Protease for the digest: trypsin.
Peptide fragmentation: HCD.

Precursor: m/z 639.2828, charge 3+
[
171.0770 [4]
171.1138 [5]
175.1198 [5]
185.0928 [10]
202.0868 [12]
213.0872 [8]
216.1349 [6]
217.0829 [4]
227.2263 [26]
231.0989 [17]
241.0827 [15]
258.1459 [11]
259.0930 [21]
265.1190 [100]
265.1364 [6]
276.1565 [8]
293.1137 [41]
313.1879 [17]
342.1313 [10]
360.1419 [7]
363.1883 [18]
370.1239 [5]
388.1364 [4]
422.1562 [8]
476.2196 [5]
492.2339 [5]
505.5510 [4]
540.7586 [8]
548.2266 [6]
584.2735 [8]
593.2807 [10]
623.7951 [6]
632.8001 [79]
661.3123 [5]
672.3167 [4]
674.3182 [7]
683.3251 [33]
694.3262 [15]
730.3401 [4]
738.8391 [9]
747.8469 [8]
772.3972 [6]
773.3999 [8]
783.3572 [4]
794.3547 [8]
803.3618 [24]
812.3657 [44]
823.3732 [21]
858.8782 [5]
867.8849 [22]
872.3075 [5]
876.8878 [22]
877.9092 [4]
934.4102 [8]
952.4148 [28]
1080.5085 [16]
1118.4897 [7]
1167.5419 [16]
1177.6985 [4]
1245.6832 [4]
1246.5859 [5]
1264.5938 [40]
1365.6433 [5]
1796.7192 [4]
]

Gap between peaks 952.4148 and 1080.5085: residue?
The peaks are 128.0937 apart, matching lysine (K) with residue mass 128.0950.

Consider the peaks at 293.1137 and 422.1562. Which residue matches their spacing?
The spacing comes out at 129.0425. That corresponds to glutamate (E), residue mass 129.0426.

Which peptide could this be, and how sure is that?
YEEETPSKEETTESEK 0.99

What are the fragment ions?
185.0928 = int. PS | 213.0872 = int. ET-H2O | 216.1349 = int. SK | 217.0829 = int. ES | 231.0989 = int. ET | 241.0827 = int. EE-H2O | 258.1459 = y_2-H2O | 259.0930 = int. EE | 265.1190 = a_2 | 276.1565 = y_2 | 293.1137 = b_2 | 313.1879 = int. PSK | 342.1313 = int. EET-H2O | 360.1419 = int. EET | 363.1883 = y_3 | 370.1239 = int. EEE-H2O | 388.1364 = int. EEE | 422.1562 = b_3 | 492.2339 = y_4 | 540.7586 = y_9^2+ | 584.2735 = y_10^2+ | 593.2807 = y_5 | 623.7951 = y_11-H2O^2+ | 632.8001 = y_11^2+ | 674.3182 = y_12-H2O^2+ | 683.3251 = y_12^2+ | 694.3262 = y_6 | 738.8391 = y_13-H2O^2+ | 747.8469 = y_13^2+ | 803.3618 = y_14-H2O^2+ | 812.3657 = y_14^2+ | 823.3732 = y_7 | 867.8849 = y_15-H2O^2+ | 876.8878 = y_15^2+ | 934.4102 = y_8-H2O | 952.4148 = y_8 | 1080.5085 = y_9 | 1167.5419 = y_10 | 1246.5859 = y_11-H2O | 1264.5938 = y_11 | 1365.6433 = y_12

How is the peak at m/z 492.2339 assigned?
mz=492.2339; ion=y_4; description=the last 4 residues (ESEK), charge 1+

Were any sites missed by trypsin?
1; cleavage was missed after K8.

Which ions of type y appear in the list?
y2, y3, y4, y5, y6, y7, y8, y9, y10, y11, y12, y13, y14 and y15.